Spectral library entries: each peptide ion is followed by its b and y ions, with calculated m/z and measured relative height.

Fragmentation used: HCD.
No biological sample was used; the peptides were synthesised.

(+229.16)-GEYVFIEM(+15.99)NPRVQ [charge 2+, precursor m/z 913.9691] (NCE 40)
147.076 13 y1
246.145 13 y2
287.192 28 b1
402.246 2 y3
416.234 100 b2
499.299 44 y4
579.298 84 b3
613.342 17 y5
678.366 83 b4
760.377 1 y6
825.434 83 b5
938.518 35 b6
1067.561 20 b7

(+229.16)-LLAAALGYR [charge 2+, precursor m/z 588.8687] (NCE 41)
175.119 91 y1
338.182 9 y2
343.254 88 b1
395.204 15 y3
456.338 49 b2
508.288 10 y4
527.375 62 b3
579.325 12 y5
598.413 99 b4
650.362 19 y6
669.450 100 b5
721.399 37 y7
782.534 17 b6
834.483 52 y8
839.555 24 b7

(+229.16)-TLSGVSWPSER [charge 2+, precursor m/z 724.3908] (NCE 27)
175.119 100 y1
304.162 3 y2
331.218 62 b1
444.302 37 b2
488.246 40 y4
531.334 21 b3
588.355 11 b4
687.424 33 b5
761.358 23 y6
774.456 39 b6
860.426 5 y7
917.448 15 y8
960.535 37 b7
1004.480 29 y9
1117.564 22 y10
1273.663 16 b10

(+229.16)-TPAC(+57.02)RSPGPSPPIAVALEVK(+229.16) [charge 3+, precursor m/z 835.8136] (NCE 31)
331.218 52 b1
376.276 43 y1
408.223 4 b5++
451.739 13 b6++
475.344 27 y2
528.777 6 b8++
577.303 3 b9++
604.387 25 y3
620.819 21 b10++
633.405 41 y10++
659.338 3 b4
669.345 8 b11++
717.471 23 y4
717.872 4 b12++
725.448 3 y12++
774.414 21 b13++
788.508 31 y5
802.485 8 y14++
809.932 40 b14++
815.440 5 b5
846.001 5 y15++
859.466 35 b15++
887.576 13 y6
894.985 43 b16++
902.472 4 b6
951.527 26 b17++
958.613 17 y7
1016.048 43 b18++
1065.583 18 b19++
1088.111 100 y19++
1168.750 15 y9
1240.631 14 b10
1265.803 14 y10
1603.962 5 y14

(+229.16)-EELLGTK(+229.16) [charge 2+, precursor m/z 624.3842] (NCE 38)
359.213 56 b1
376.276 44 y1
477.323 25 y2
488.255 100 b2
534.345 98 y3
601.339 86 b3
647.429 60 y4
714.424 57 b4
760.513 34 y5
771.445 22 b5
872.493 13 b6
889.556 28 y6

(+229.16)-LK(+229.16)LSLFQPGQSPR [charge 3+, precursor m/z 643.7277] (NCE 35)
175.119 11 y1
272.172 11 y2
321.172 11 y6++
343.254 9 b1
350.760 16 b2++
359.204 5 y3
407.302 18 b3++
450.818 61 b4++
507.360 55 b5++
544.284 11 y5
580.894 55 b6++
641.337 100 y6
644.923 98 b7++
700.512 2 b2
721.960 9 b9++
769.395 23 y7
785.990 7 b10++
793.964 18 y12++
813.596 2 b3
829.506 5 b11++
878.032 11 b12++
916.464 30 y8
1013.712 7 b5
1029.548 11 y9
1116.580 18 y10
1160.781 14 b6
1229.664 11 y11
1288.839 14 b7

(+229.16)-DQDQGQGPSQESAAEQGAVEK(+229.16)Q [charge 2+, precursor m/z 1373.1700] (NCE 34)
345.197 32 b1
473.256 14 b2
504.334 38 y2
588.283 100 b3
633.377 36 y3
716.341 29 b4
732.445 19 y4
773.363 15 b5
803.482 10 y5
860.504 32 y6
901.421 44 b6
958.443 27 b7
988.562 19 y7
1055.495 3 b8
1117.605 15 y8
1142.528 6 b9
1188.642 18 y9
1259.679 9 y10
1270.586 8 b10
1300.135 21 b21++
1346.711 15 y11
1399.629 12 b11
1475.754 6 y12
1486.661 4 b12
1557.698 5 b13
1603.812 3 y13
1628.735 4 b14
1757.778 4 b15
1787.897 4 y15
1844.919 6 y16
1885.836 3 b16

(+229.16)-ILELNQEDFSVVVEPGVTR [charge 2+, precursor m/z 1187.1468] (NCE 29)
175.119 9 y1
276.167 4 y2
343.254 37 b1
432.257 2 y4
456.338 28 b2
529.309 100 y5
585.381 44 b3
658.352 30 y6
698.465 27 b4
757.420 18 y7
812.508 20 b5
856.489 26 y8
940.567 14 b6
955.557 8 y9
1042.589 13 y10
1069.609 17 b7
1184.636 43 b8
1189.658 45 y11
1304.684 17 y12
1331.704 13 b9
1418.736 11 b10
1433.727 17 y13
1517.805 16 b11
1561.786 12 y14
1616.873 17 b12
1675.829 22 y15
1715.942 18 b13
1788.913 18 y16
1844.984 31 b14
1917.955 13 y17

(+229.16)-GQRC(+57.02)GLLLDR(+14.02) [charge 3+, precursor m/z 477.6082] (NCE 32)
189.135 68 y1
286.179 17 b3++
304.162 4 y2
394.705 4 b5++
415.250 10 b2
417.246 24 y3
451.247 5 b6++
507.789 23 b7++
508.787 5 y8++
530.330 37 y4
564.331 14 b8++
621.845 100 b9++
643.414 7 y5
700.435 15 y6
860.466 11 y7